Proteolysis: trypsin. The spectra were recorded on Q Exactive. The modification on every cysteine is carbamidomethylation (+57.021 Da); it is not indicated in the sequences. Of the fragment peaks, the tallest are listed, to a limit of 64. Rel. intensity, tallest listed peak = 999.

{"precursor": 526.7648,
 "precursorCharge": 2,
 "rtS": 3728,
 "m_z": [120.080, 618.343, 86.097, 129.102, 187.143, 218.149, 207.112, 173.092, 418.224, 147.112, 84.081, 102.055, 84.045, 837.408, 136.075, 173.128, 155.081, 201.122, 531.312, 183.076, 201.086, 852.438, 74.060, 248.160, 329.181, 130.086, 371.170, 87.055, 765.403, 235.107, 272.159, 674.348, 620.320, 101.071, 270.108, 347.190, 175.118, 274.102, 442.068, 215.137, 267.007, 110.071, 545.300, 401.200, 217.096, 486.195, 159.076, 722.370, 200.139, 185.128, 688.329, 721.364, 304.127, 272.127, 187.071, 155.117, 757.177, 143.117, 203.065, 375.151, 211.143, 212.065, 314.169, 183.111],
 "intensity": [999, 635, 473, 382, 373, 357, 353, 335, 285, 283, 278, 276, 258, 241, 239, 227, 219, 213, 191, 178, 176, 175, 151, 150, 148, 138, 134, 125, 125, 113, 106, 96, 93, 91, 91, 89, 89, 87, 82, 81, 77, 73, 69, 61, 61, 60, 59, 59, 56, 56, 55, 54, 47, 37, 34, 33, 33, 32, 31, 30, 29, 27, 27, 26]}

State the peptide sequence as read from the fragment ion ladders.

The 2+ precursor at m/z 526.7648 corresponds to a neutral mass of 1051.515 Da.

The y series is read from the C-terminus and starts from water plus a proton (19.018):
y1 147.112: +128.094 = K
y2 218.149: +71.037 = A
y3 347.190: +129.041 = E
y4 418.224: +71.034 = A
y5 531.312: +113.088 = L/I
y6 618.343: +87.031 = S
y7 765.403: +147.060 = F
y8 852.438: +87.035 = S
Final y -> MH+: 200.08 = possibly A + E

From these steps alone: <gap 200.08>SFSLAEAK. Each L may be isoleucine.

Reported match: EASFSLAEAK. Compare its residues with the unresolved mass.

- EA: calculated 200.080, observed 200.08
The peptide's calculated mass is 1051.519 Da.

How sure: almost certain, 99%
What each peak is: [(84.045, "imm. E-H2O"), (84.081, "imm. K-NH3"), (86.097, "imm. L/I"), (102.055, "a1"), (120.080, "imm. F"), (129.102, "y1-H2O"), (130.086, "y1-NH3"), (147.112, "y1"), (159.076, "int. AS"), (173.092, "a2"), (183.076, "b2-H2O"), (185.128, "int. LA"), (200.139, "y2-H2O"), (201.086, "b2"), (201.122, "y2-NH3"), (207.112, "int. SF-CO"), (217.096, "int. SF-H2O"), (218.149, "y2"), (235.107, "int. SF"), (270.108, "b3-H2O"), (272.159, "int. SLA"), (314.169, "int. LAE"), (329.181, "y3-H2O"), (347.190, "y3"), (401.200, "y4-NH3"), (418.224, "y4"), (531.312, "y5"), (618.343, "y6"), (688.329, "b7-H2O"), (765.403, "y7"), (852.438, "y8")]